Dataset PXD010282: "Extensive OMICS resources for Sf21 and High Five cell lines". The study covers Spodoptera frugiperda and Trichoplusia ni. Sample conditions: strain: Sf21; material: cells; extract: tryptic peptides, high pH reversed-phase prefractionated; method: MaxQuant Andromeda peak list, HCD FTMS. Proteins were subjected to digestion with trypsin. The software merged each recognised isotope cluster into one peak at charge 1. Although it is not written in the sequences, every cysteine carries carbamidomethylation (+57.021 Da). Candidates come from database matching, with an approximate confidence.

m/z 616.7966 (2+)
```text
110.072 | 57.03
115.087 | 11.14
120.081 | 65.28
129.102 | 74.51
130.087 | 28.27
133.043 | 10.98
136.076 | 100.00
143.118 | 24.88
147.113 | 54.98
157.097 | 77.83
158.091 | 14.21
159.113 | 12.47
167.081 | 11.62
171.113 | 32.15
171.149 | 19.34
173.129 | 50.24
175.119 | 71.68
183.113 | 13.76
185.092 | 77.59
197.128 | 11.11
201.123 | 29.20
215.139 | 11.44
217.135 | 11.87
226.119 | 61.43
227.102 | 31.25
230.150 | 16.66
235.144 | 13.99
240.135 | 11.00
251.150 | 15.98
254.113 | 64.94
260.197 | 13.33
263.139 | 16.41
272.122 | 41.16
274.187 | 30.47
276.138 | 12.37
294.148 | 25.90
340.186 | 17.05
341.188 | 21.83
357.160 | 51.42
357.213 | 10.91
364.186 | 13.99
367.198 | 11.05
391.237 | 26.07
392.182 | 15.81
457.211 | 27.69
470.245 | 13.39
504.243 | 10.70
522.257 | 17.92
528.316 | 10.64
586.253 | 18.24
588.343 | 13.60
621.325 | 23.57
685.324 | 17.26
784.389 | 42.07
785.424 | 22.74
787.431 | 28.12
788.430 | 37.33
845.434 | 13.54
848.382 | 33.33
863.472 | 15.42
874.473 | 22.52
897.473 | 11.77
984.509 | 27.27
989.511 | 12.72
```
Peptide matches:
1. SPSIYVEYM[+15.9949]K (prob. 0.99)
Error: -0.7 ppm
Share of listed intensity explained: 47%
Bonds covered: 8 of 9
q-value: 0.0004
Assigned peaks: 129.102 [y1-H2O]; 130.087 [y1-NH3]; 136.076 [Y immonium]; 147.113 [y1]; 157.097 [a2]; 167.081 [b2-H2O]; 185.092 [b2]; 230.150 [y2-CH4SO]; 254.113 [b3-H2O]; 272.122 [b3]; 276.138 [y2-H2O]; 294.148 [y2]; 364.186 [SIY internal]; 367.198 [b4-H2O]; 392.182 [YVE internal]; 457.211 [y3]; 522.257 [y4-CH4SO]; 586.253 [y4]; 621.325 [y5-CH4SO]; 685.324 [y5]; 784.389 [y6-CH4SO]; 848.382 [y6]; 897.473 [y7-CH4SO]; 984.509 [y8-CH4SO]